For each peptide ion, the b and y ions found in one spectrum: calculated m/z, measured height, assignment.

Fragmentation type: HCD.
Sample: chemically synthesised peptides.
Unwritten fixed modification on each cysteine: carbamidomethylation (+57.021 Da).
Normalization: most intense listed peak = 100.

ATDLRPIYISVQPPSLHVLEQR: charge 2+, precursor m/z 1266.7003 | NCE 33
175.119 18 y1
288.119 6 b3
303.178 15 y2
557.304 8 b5
1115.615 5 b20²⁺
1123.144 100 y19²⁺
1175.653 19 y10
1357.747 12 b12
1489.812 7 y13
1765.960 5 y15
1976.096 8 y17

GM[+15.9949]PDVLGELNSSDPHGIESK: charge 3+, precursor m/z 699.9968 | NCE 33
147.113 43 y1
205.064 28 b2
234.145 22 y2
335.680 7 y6²⁺
363.187 10 y3
384.206 18 y7²⁺
516.212 13 b5
528.751 5 y10²⁺
533.293 25 y5
670.352 15 y6
735.347 9 y14²⁺
767.405 100 y7
791.889 13 y15²⁺
947.463 15 y18²⁺
969.464 17 y9
1056.496 25 y10
1170.539 23 y11
1283.623 14 y12
1412.665 4 y13
1469.687 18 y14
1582.771 10 y15

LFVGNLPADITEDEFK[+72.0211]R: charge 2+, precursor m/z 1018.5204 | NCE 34
175.119 8 y1
261.160 21 b2
360.228 2 b3
375.235 2 y2
417.250 1 b4
522.303 6 y3
531.293 6 b5
644.377 6 b6
651.346 14 y4
696.836 3 y11²⁺
753.378 1 y12²⁺
766.373 6 y5
895.416 5 y6
996.463 14 y7
1109.547 16 y8
1224.574 8 y9
1295.611 6 y10
1392.664 100 y11
1505.748 5 y12
1619.791 3 y13
1676.813 7 y14
1775.881 2 y15

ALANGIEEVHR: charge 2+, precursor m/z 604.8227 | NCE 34
175.119 67 y1
185.128 43 b2
256.166 26 b3
370.208 4 b4
427.230 66 b5
540.314 8 b6
569.304 7 y10²⁺
669.331 48 y5
782.416 100 y6

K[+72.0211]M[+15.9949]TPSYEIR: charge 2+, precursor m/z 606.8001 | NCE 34
175.119 100 y1
288.203 50 y2
348.159 38 b2
417.246 9 y3
449.206 19 b3
667.341 16 y5
764.394 86 y6
865.441 45 y7
1012.477 7 y8

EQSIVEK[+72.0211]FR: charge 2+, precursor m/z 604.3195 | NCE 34
175.119 32 y1
258.108 8 b2
322.187 11 y2
345.140 7 b3
522.303 20 y3
651.346 56 y4
750.414 100 y5
863.499 20 y6
950.531 72 y7

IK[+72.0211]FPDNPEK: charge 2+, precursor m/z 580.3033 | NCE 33
147.113 63 y1
244.129 5 y4²⁺
276.155 10 y2
314.207 62 b2
373.208 31 y3
461.276 11 b3
487.251 30 y4
523.761 3 y8²⁺
602.278 8 y5
699.331 84 y6
787.398 5 b6
846.399 100 y7
1046.515 18 y8

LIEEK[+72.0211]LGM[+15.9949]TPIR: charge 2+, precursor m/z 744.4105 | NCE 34
175.119 47 y1
227.175 100 b2
288.203 13 y2
385.256 10 y3
428.245 18 b7²⁺
486.303 9 y4
657.355 9 b11²⁺
690.360 18 y6
803.444 8 y7
1374.730 4 y11